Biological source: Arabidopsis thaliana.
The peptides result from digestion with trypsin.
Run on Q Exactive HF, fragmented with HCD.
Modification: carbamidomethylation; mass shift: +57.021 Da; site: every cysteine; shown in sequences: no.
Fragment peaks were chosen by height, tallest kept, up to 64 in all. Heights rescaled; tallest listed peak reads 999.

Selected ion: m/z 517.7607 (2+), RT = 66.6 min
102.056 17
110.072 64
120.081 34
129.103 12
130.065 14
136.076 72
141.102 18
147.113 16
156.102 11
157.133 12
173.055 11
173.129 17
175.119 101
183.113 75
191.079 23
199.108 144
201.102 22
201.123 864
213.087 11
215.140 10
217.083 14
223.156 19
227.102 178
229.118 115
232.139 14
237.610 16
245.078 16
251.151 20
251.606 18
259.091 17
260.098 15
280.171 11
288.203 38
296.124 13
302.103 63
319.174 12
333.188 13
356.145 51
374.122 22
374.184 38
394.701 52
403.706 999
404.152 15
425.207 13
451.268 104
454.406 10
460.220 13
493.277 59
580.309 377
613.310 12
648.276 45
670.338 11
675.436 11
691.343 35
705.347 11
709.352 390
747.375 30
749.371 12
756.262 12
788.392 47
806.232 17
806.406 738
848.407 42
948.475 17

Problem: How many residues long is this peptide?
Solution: Its length is 8 residues.

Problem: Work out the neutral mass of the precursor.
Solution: First m/z − 1.00728, then × 2: 1033.507 Da.

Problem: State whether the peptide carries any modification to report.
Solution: None.

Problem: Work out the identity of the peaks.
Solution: 175.119 -> y1, 288.203 -> y2, 451.268 -> y3, 580.309 -> y4, 709.352 -> y5, 806.406 -> y6, 403.706 -> y6^2, 229.118 -> b2, 691.343 -> y5-18, 788.392 -> y6-18, 394.701 -> y6-18^2, 201.123 -> a2, 199.108 -> int PE-28, 227.102 -> int PE, 259.091 -> int EE, 356.145 -> int PEE, 102.056 -> immonium E, 136.076 -> immonium Y

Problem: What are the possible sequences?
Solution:
  DLPEEYLR (confidence 99%)

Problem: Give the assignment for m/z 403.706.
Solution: The peak at m/z 403.706 comes from y6^2, that is, the last 6 residues (PEEYLR), charge 2+.

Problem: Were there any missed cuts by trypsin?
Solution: Zero missed sites.

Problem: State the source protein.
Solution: Brefeldin A-inhibited guanine nucleotide-exchange protein 3 (BIG3, Q9LPC5), residues 772 to 779 (other genes whose proteins hold it: 2).

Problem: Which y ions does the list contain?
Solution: y1, y2, y3, y4, y5 and y6.